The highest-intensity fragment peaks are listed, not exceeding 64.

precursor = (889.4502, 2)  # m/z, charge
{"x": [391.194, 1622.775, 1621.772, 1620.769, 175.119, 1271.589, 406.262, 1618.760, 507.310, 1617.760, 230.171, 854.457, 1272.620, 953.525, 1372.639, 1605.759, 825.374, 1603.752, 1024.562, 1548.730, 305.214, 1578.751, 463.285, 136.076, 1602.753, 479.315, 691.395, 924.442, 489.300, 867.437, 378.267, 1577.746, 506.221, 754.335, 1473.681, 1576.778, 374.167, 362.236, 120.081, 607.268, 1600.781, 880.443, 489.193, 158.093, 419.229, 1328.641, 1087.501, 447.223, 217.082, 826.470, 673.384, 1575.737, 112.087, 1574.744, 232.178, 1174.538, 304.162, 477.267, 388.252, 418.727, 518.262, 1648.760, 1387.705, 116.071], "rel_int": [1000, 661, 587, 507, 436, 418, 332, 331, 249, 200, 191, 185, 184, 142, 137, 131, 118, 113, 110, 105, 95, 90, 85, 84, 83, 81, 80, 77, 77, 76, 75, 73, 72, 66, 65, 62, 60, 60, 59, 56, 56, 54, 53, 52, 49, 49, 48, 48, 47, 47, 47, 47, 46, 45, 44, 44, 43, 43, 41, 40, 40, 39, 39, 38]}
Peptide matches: {"(+304.21)-TTPSYVAFTDSER": "very high, 99%"}
Modifications: a TMTpro tag on the N-terminus; Precursor error: +0.2 ppm; Matched intensity: 53%; Cleavages seen: 12 of 12; Precursor neutral mass: 1776.886 Da; Residues whose order the peaks leave open: none
Peak labels: {"112.087": "imm. R-NH3", "120.081": "imm. F", "136.076": "imm. Y", "158.093": "y1-NH3", "175.119": "y1", "217.082": "internal-TD", "304.162": "y2", "305.214": "whole tag", "374.167": "y3-NH3", "378.267": "a1", "391.194": "y3", "406.262": "b1", "419.229": "internal-VAFT", "447.223": "internal-PSYV", "479.315": "a2", "489.193": "y4-NH3", "489.300": "b2-H2O", "506.221": "y4", "507.310": "b2", "518.262": "internal-PSYVA", "607.268": "y5", "673.384": "b4-H2O", "691.395": "b4", "754.335": "y6", "825.374": "y7", "854.457": "b5", "880.443": "precursor-H2O++", "924.442": "y8", "953.525": "b6", "1024.562": "b7", "1087.501": "y9", "1174.538": "y10", "1271.589": "y11", "1372.639": "y12", "1387.705": "b10"}

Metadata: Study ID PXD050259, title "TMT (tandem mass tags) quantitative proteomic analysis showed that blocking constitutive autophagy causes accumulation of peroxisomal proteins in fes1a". The sample originates from Arabidopsis thaliana. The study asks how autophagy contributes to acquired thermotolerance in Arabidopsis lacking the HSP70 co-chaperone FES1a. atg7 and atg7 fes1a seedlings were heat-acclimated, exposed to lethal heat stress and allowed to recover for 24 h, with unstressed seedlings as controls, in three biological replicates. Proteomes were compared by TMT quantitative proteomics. The sample: material: seedlings; medium: MS solid medium. Proteins were digested with trypsin. Instrument: Q Exactive HF (fragmentation by HCD).